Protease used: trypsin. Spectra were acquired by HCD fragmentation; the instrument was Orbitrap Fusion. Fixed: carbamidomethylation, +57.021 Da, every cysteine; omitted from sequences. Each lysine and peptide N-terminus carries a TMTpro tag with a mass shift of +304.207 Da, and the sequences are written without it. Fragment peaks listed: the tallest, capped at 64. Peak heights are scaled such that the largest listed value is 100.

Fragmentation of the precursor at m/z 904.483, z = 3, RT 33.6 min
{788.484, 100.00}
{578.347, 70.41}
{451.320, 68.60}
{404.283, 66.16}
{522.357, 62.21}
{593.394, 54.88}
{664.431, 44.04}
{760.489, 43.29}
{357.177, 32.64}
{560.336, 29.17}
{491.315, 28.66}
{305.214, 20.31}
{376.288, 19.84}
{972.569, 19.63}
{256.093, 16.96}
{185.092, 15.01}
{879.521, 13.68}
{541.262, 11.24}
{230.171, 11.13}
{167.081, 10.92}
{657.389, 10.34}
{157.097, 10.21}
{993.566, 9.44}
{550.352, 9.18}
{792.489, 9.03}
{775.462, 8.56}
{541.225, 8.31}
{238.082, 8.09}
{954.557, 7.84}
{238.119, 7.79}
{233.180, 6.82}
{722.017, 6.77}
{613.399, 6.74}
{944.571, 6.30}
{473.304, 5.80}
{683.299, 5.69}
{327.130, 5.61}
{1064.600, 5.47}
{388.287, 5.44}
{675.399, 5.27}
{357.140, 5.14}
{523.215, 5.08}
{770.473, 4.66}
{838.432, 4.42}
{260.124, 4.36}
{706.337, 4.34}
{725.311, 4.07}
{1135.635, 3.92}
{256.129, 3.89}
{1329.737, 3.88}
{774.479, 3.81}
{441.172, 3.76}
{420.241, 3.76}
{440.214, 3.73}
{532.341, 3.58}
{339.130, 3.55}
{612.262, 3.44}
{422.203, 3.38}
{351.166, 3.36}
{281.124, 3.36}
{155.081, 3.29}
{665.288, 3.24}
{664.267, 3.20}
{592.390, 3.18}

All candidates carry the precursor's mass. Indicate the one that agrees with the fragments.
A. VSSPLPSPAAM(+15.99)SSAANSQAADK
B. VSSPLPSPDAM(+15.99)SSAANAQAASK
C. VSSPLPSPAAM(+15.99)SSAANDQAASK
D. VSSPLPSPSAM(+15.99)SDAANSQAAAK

(D)
Count the b and y ions that match: 7 for A, 11 for B, 7 for C and 15 for D.

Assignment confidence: high, 90%
Annotation: y1+ = 451.320, y2+ = 522.357, y3+ = 593.394, y4+ = 664.431, y5+ = 792.489, y6+ = 879.521, y7+ = 993.566, y8+ = 1064.600, y9+ = 1135.635, b1+ = 404.283, b2+ = 491.315, b3+ = 578.347, b4+ = 675.399, b5+ = 788.484, b7+ = 972.569, y5-NH3+ = 775.462, b2-H2O+ = 473.304, b3-H2O+ = 560.336, b4-H2O+ = 657.389, b5-H2O+ = 770.473, b7-H2O+ = 954.557, a1+ = 376.288, a3+ = 550.352, a5+ = 760.489, a7+ = 944.571, internal-SP-CO = 157.097, internal-SP-H2O = 167.081, internal-SP = 185.092, internal-PSA-H2O = 238.119, internal-PSA = 256.129, internal-PSPSA = 440.214, tag ion = 305.214